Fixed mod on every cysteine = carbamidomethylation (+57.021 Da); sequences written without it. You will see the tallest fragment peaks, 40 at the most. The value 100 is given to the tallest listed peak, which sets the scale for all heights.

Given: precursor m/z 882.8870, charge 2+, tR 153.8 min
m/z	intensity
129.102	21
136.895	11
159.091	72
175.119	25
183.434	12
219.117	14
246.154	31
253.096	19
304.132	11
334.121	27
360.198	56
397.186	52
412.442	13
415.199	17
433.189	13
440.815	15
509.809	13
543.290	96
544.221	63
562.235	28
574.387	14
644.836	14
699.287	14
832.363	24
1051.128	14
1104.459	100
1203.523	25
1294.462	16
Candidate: EVWM(+15.99)VGSQCEPAEAR - firm, 99%
Formula: C73H113N21O26S2
Mass error: -0.7 ppm
Explained intensity: 55%
Cleavages seen: 6 of 14
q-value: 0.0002
Protein: glutamyl aminopeptidase (TRIADDRAFT_63839, B3RUZ0)
Residues: 236-250
Interpreted peaks: 159.091: immonium W; 175.119: y1; 246.154: y2; 304.132: internal M(+15.99)VG; 334.121: internal WM(+15.99); 397.186: b3-18; 415.199: b3; 433.189: internal VWM(+15.99); 543.290: y5; 544.221: b4-18; 562.235: b4; 832.363: y7

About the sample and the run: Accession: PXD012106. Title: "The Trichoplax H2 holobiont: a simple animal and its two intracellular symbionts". Material from Trichoplax sp. H2 was analysed. Conditions of this sample: material: whole animals. Digestion protease: trypsin. Instrument: Q Exactive; fragmentation: HCD.